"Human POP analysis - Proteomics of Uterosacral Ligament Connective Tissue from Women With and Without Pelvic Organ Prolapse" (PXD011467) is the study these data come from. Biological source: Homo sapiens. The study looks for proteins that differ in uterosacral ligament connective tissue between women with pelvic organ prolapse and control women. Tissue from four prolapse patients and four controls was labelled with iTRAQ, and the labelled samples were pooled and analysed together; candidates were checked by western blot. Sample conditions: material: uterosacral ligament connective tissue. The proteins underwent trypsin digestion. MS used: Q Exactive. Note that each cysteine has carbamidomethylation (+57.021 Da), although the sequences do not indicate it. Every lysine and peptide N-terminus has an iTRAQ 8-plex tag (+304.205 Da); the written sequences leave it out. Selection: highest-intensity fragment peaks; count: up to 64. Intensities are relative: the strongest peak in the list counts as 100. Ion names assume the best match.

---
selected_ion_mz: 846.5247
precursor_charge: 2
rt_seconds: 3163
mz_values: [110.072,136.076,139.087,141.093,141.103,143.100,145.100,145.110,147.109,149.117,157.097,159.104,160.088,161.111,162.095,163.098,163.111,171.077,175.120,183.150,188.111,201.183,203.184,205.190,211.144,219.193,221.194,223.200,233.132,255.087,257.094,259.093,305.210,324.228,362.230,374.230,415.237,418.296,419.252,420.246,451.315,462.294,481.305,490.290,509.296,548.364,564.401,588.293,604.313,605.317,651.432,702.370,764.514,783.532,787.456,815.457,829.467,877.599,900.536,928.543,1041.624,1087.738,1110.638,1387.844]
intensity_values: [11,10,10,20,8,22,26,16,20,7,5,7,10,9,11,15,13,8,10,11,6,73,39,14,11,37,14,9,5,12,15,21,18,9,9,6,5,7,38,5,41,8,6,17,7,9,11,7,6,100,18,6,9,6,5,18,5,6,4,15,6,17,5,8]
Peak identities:
| m/z | ion |
|---|---|
| 605.317 | b3 |
| 451.315 | y1 |
| 419.252 | b1 |
| 305.210 | intact tag |
| 651.432 | y3 |
| 815.457 | b5 |
| 1087.738 | y7 |
| 490.290 | b2 |
| 928.543 | b6 |
| 564.401 | y2 |
| 324.228 | internal PIL |
| 764.514 | y4 |
| 462.294 | a2 |
| 588.293 | b3-NH3 |
| 877.599 | y5 |
| 1041.624 | b7 |
| 702.370 | b4 |
| 787.456 | a5 |
| 1110.638 | b8-H2O |
Likeliest peptide: NADPILISLK 0.99
PTMs: only the fixed ones
Molecular formula: C63[13C]14H134N18[15N]2O21
Calculated monoisotopic mass: 1691.0443 Da
Error: -5.6 ppm
Matched intensity: 38%
Bond coverage: 9 of 9
Residues whose order the peaks leave open: none